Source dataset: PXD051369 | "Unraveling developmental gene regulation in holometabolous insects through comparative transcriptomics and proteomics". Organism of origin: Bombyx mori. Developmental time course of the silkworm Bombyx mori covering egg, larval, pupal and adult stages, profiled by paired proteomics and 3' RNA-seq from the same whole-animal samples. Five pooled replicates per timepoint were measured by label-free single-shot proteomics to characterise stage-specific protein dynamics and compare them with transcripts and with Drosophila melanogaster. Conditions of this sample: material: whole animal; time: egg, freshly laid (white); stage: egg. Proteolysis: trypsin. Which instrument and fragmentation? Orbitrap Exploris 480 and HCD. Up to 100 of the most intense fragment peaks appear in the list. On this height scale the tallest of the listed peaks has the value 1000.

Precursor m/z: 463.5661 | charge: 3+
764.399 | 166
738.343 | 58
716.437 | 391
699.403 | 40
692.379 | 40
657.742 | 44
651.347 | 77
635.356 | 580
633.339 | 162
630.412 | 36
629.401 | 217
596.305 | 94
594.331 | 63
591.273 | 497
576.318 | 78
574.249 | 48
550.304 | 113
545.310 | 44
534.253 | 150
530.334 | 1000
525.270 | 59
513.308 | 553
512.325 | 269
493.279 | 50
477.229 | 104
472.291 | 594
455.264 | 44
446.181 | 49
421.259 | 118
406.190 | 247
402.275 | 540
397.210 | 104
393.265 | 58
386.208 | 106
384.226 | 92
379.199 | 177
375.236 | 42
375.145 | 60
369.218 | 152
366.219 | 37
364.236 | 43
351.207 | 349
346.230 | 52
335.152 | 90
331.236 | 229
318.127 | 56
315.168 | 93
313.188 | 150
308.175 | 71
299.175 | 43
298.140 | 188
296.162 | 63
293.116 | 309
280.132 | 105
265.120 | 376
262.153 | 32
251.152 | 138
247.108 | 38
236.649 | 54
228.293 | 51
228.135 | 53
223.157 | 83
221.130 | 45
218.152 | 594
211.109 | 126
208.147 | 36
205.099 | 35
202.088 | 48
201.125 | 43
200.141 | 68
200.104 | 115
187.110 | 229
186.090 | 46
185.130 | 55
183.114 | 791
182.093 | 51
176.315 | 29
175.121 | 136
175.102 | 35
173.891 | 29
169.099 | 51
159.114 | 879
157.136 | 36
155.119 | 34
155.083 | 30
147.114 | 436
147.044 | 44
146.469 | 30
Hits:
  H[Carbamidomethyl]LIETFGGAAC[Carbamidomethyl]R, probability 20%
  HLIE[Carbamidomethyl]TFGGAAC[Carbamidomethyl]R, probability 15%
Positional isomers that this scan does not fully resolve.
Precursor neutral mass: 1387.676 Da
Fragment matches for the leading candidate: 175.121 y_1 | 308.175 b_2 | 318.127 y_2-NH3 | 335.152 y_2 | 393.265 a_3 | 406.190 y_3 | 421.259 b_3 | 477.229 y_4 | 534.253 y_5 | 550.304 b_4 | 574.249 y_6-NH3 | 591.273 y_6 | 633.339 b_5-H2O | 651.347 b_5 | 738.343 y_7